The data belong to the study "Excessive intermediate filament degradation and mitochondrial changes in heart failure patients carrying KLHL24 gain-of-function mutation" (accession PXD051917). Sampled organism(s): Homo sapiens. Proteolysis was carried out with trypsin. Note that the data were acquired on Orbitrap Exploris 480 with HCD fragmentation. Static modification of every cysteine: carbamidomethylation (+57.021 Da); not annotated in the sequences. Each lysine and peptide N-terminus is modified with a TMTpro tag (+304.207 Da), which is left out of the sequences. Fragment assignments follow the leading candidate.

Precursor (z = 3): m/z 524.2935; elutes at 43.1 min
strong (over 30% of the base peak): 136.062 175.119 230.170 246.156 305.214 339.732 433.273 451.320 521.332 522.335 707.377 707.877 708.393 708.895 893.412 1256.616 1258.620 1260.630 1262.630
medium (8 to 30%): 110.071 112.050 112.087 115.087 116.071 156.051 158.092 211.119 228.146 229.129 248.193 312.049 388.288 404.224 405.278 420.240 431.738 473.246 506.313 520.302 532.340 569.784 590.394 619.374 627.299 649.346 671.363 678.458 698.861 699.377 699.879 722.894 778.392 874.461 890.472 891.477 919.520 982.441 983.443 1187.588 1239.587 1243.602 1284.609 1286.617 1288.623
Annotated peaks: {"451.320": "y1", "678.458": "y3", "339.732": "y3^2", "433.273": "b1", "520.302": "b2", "649.346": "b3", "778.392": "b4", "893.412": "b5", "590.394": "y2-NH3", "405.278": "a1", "112.087": "Imm-R-NH3", "305.214": "cleaved tag"}
Candidate sequences:
1. QSEEDARK [99%]
Modifications: only the fixed ones | Formula: C53[13C]14H113N15[15N]4O23 | Precursor error: -1.3 ppm | Intensity explained: 21% | Cleavages seen: 6 of 7 | Protein: NEDD8 ultimate buster 1 (NUB1, Q9Y5A7) | Protein's organism: Homo sapiens